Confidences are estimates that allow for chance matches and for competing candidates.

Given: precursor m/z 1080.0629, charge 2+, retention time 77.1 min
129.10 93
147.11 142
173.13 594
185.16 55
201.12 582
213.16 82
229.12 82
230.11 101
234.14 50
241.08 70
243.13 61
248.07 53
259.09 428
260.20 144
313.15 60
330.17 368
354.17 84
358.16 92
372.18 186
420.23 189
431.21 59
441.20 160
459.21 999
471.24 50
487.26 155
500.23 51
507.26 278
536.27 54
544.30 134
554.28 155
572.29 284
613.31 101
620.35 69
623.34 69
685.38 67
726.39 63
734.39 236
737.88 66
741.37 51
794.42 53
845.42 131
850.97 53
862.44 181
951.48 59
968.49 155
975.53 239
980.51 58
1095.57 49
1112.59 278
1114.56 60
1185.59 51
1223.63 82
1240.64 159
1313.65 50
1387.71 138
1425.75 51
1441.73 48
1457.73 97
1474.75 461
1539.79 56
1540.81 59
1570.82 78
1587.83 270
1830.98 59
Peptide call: TVEEIISFQHLQNLSC[Carbamidomethyl]LK
Estimated confidence: 99%
Modified residues: carbamidomethylation on C16 | Calculated monoisotopic mass: 2158.1092 Da | Explained intensity: 83%
Annotation:
129.10 93 y1-H2O+
147.11 142 y1+
173.13 594 a2+
185.16 55 ?
201.12 582 b2+
213.16 82 ?
229.12 82 int VE
230.11 101 ?
234.14 50 ?
241.08 70 int EE-H2O
243.13 61 int EI
248.07 53 int SC[Carbamidomethyl]
259.09 428 int EE
260.20 144 y2+
313.15 60 ?
330.17 368 b3+
354.17 84 int EEI-H2O
358.16 92 int VEE
372.18 186 int EEI
420.23 189 y3+
431.21 59 a4+
441.20 160 b4-H2O+
459.21 999 b4+
471.24 50 int VEEI
487.26 155 ?
500.23 51 int SFQH
507.26 278 y4+
536.27 54 ?
544.30 134 a5+
554.28 155 b5-H2O+
572.29 284 b5+
613.31 101 ?
620.35 69 y5+
623.34 69 ?
685.38 67 b6+
726.39 63 ?
734.39 236 y6+
737.88 66 y12++
741.37 51 ?
794.42 53 y13++
845.42 131 y7-NH3+
850.97 53 y14++
862.44 181 y7+
951.48 59 ?
968.49 155 ?
975.53 239 y8+
980.51 58 ?
1095.57 49 y9-NH3+
1112.59 278 y9+
1114.56 60 ?
1185.59 51 ?
1223.63 82 ?
1240.64 159 y10+
1313.65 50 ?
1387.71 138 y11+
1425.75 51 b12+
1441.73 48 ?
1457.73 97 y12-NH3+
1474.75 461 y12+
1539.79 56 ?
1540.81 59 ?
1570.82 78 ?
1587.83 270 y13+
1830.98 59 ?

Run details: The sample comes from Homo sapiens. Sample conditions: clinical group: histologically normal; time: adult; material: frontal cortex; extract: basic reversed-phase peptide fractionation; method: basic reversed-phase fractionation, LTQ Orbitrap Elite; fraction: 01. The proteins underwent trypsin digestion. The spectra were recorded with HCD fragmentation.